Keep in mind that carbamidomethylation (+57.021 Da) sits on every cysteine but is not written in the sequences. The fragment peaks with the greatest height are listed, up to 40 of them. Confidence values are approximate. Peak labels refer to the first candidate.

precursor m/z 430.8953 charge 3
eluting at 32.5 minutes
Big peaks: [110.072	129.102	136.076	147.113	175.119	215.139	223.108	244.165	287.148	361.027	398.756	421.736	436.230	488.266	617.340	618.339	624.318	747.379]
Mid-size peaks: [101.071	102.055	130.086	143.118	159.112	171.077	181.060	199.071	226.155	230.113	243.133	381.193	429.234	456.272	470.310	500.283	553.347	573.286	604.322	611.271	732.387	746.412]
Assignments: 147.113 is y1 +K, 244.165 is y2 +P, 746.412 is y6, 488.266 is y8²⁺ +TQ, 129.102 is y1-H2O, 130.086 is y1-NH3, 226.155 is y2-H2O, 429.234 is y7-NH3²⁺, 456.272 is y8-CH4SO²⁺, 199.071 is b2-H2O, 102.055 is a1, 101.071 is imm. Q
Shortlist: {"ESVTQIM(+15.99)KNPK": "highly likely"}
PTMs: oxidation on M7 | Monoisotopic mass: 1289.6649 Da | Precursor error: -0.7 ppm | Bond coverage: 4 of 10 | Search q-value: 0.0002 | Protein: Sphingosine-1-phosphate lyase 1 (Sgpl1, Q8R0X7) | Residues: 506-516 | Measured neutral mass: 1289.664 Da | Order not shown by the fragments: E1-V3, T4-Q5, I6-N9

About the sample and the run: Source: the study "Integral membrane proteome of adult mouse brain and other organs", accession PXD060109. Material from Mus musculus was analysed. Sample conditions: genotype: wild type; material: bladder; extract: integral membrane fraction (carbonate-extracted); time: adult. Proteolysis was carried out with trypsin.